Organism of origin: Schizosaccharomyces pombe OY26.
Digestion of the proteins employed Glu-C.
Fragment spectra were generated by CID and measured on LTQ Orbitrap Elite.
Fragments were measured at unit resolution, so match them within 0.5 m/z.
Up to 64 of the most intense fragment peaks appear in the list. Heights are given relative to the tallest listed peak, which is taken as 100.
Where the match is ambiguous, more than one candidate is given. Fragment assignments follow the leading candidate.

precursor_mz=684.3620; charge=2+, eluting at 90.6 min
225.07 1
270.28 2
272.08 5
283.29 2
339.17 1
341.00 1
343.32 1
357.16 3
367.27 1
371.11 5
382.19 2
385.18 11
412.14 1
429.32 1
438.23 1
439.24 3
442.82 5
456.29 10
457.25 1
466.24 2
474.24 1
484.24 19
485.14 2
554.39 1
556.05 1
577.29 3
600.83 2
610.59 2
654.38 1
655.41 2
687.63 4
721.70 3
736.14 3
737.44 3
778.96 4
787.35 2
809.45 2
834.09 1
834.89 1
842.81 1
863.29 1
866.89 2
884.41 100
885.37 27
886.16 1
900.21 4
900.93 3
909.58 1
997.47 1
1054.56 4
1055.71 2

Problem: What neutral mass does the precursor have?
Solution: Taking the proton mass 1.00728 off the m/z and then multiplying by 2 gives 1366.709 Da.

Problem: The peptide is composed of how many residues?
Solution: 13 residues.

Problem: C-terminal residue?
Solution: Glutamate, symbol E.

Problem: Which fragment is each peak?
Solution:
474.24	y4
787.35	y7 +DPT
884.41	y8 +P
442.82	y8²⁺
1054.56	y10 +GI
577.29	y11²⁺ +V
371.11	b4
484.24	b5 +I
385.18	y7-H2O²⁺
466.24	b5-H2O
456.29	a5
485.14	b5 M+1
885.37	y8 M+1
1055.71	y10 M+1

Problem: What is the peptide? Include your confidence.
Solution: VDVGIPDPTGRLE
ID confidence: 99%

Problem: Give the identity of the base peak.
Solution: Ion y8 is the peak at m/z 884.41: the last 8 residues (PDPTGRLE), charge 1+.

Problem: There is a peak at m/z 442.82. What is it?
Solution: Ion y8²⁺ is the peak at m/z 442.82: the last 8 residues (PDPTGRLE), charge 2+.

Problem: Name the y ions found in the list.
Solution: y4, y7, y8, y10 and y11.